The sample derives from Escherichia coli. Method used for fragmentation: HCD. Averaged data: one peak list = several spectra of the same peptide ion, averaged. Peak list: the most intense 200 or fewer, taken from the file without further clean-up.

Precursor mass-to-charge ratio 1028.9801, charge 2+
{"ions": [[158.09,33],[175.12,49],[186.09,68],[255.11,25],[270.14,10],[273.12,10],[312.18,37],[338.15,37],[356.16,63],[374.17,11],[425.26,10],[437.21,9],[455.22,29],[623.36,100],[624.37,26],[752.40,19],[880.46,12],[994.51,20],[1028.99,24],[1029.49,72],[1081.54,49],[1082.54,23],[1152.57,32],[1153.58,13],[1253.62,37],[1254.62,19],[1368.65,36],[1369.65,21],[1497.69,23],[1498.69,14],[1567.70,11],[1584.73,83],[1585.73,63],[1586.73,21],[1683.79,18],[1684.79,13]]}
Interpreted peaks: 175.12: y1 | 312.18: y2 | 425.26: y3 | 623.36: y5 | 752.40: y6 | 880.46: y7 | 994.51: y8 | 1081.54: y9 | 1152.57: y10 | 1253.62: y11 | 1368.65: y12 | 1497.69: y13 | 1584.73: y14 | 1683.79: y15 | 186.09: b2 | 273.12: b3 | 374.17: b4 | 1567.70: y14-NH3 | 255.11: b3-H2O | 356.16: b4-H2O | 455.22: b5-H2O | 158.09: a2 | 1028.99: prec++ | 624.37: y5 isotope | 1082.54: y9 isotope | 1153.58: y10 isotope | 1254.62: y11 isotope | 1369.65: y12 isotope | 1498.69: y13 isotope | 1585.73: y14 isotope | 1586.73: y14 2nd isotope | 1684.79: y15 isotope
Peptide: NASTVSEDTASNQEPTLHR [near certain, 99%]
Mods: none; Molecular formula: C82H133N27O35; Theoretical neutral mass: 2055.9457 Da; Cleavages seen: 16 of 18